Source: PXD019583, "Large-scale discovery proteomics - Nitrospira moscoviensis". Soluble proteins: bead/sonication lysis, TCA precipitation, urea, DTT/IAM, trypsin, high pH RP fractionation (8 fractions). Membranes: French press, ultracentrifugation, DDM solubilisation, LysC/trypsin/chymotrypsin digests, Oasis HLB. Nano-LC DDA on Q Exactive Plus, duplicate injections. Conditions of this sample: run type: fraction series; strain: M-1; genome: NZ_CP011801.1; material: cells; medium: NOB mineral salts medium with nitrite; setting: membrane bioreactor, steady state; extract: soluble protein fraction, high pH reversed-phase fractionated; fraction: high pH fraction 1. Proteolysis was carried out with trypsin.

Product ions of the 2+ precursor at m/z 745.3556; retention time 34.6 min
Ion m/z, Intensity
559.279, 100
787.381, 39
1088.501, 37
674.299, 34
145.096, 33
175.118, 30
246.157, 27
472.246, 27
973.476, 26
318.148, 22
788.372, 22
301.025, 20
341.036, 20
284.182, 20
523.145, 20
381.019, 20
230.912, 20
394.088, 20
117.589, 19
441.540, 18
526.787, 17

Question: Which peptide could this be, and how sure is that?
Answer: TAQTDSVLN(deam)SPEAR (99%)

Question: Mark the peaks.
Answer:
* 559.28 = y5+
* 787.38 = y7+
* 1088.50 = y10+
* 674.30 = y6+
* 145.10 = a2+
* 175.12 = y1+
* 246.16 = y2+
* 472.25 = y4+
* 973.48 = y9+

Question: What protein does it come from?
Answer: N5-carboxyaminoimidazole ribonucleotide mutase (purE, A0A0K2GI72), residues 167 to 180.

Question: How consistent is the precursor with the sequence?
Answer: Calculation gives m/z 745.3601, hence an error of -6.0 ppm.